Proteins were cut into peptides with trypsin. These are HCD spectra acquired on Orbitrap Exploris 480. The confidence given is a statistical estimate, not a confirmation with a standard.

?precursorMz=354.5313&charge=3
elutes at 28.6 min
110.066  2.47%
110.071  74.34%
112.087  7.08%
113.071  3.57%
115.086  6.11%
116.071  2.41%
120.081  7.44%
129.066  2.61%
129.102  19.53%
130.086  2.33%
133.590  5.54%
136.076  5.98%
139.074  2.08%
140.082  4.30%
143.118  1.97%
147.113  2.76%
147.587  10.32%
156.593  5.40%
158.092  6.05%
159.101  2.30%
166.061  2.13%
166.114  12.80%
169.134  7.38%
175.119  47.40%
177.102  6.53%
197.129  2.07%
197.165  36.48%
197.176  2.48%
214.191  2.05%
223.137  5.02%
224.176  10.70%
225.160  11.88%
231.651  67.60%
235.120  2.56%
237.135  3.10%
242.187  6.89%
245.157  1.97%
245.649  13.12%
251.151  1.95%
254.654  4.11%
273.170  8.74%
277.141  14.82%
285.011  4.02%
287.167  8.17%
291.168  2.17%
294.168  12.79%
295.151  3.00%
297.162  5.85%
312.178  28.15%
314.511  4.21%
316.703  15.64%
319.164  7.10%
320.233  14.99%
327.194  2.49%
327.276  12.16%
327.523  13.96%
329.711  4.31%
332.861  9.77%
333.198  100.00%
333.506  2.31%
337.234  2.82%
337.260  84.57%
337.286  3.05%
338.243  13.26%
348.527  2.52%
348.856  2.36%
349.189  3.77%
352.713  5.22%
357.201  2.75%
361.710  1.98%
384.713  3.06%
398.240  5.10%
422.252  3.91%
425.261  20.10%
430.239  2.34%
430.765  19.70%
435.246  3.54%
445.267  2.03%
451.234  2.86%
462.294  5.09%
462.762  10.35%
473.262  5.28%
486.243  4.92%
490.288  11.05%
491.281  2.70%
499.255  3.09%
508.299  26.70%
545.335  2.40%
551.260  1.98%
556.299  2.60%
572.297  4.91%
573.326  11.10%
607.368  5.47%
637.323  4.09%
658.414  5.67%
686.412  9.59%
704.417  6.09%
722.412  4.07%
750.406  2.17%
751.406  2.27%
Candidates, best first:
* HRPVM(ox)IHR, 0.99
Chemical formula: C45H76N18O10S | Bond coverage: 6 of 7 | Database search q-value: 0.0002 | Protein's organism: Dehalobacter restrictus
Peak labels: 333.20 (prec-CH4SO+++), 110.07 (H immonium), 175.12 (y(1)), 312.18 (y(2)), 508.30 (y(4)-CH4SO), 425.26 (y(3)), 430.77 (y(7)-CH4SO++), 277.14 (b(2)-NH3), 245.65 (b(4)++), 294.17 (b(2)), 573.33 (b(5)-CH4SO), 490.29 (b(4)), 462.76 (y(7)++), 147.59 (b(2)++), 686.41 (b(6)-CH4SO), 319.16 (b(5)++), 112.09 (R-NH3 immonium), 704.42 (y(6)-CH4SO), 158.09 (y(1)-NH3), 607.37 (y(5)-CH4SO), 156.59 (y(2)++), 473.26 (b(4)-NH3), 352.71 (y(6)-CH4SO++), 462.29 (a(4)), 572.30 (y(4)), 637.32 (b(5)), 722.41 (a(6)), 237.14 (b(4)-NH3++), 384.71 (y(6)++), 295.15 (y(2)-NH3), 348.53 (prec-H2O+++), 348.86 (prec-NH3+++), 750.41 (b(6)), 139.07 (b(2)-NH3++)